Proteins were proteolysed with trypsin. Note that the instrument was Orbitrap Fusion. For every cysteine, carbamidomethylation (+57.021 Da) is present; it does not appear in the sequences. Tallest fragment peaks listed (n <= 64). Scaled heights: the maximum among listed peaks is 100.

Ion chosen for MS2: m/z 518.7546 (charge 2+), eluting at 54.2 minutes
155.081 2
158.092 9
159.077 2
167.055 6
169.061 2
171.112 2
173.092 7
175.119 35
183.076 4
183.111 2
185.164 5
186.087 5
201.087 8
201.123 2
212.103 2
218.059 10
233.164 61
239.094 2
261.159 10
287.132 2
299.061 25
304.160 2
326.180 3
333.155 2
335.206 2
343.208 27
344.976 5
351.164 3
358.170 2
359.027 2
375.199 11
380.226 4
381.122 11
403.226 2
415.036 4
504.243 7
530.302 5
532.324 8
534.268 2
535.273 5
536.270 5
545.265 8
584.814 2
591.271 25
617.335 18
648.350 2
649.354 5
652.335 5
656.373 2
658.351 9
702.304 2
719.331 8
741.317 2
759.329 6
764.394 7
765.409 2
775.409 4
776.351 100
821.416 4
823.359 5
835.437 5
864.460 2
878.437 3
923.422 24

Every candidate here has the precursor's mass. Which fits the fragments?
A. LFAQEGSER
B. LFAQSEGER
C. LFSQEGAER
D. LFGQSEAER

Candidate D: LFGQSEAER.

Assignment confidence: 99%
What each peak is:
* 776.351 = y7+
* 233.164 = a2+
* 175.119 = y1+
* 591.271 = y5+
* 923.422 = y8+
* 375.199 = y3+
* 261.159 = b2+
* 158.092 = y1-NH3+
* 719.331 = y6+
* 201.087 = internal EA
* 504.243 = y4+
* 173.092 = internal EA-CO
* 759.329 = y7-NH3+
* 186.087 = internal GQ
* 183.076 = internal EA-H2O
* 351.164 = y6-H2O++
* 304.160 = y2+
* 287.132 = y2-NH3+
* 702.304 = y6-NH3+
* 358.170 = y3-NH3+
* 333.155 = internal FGQ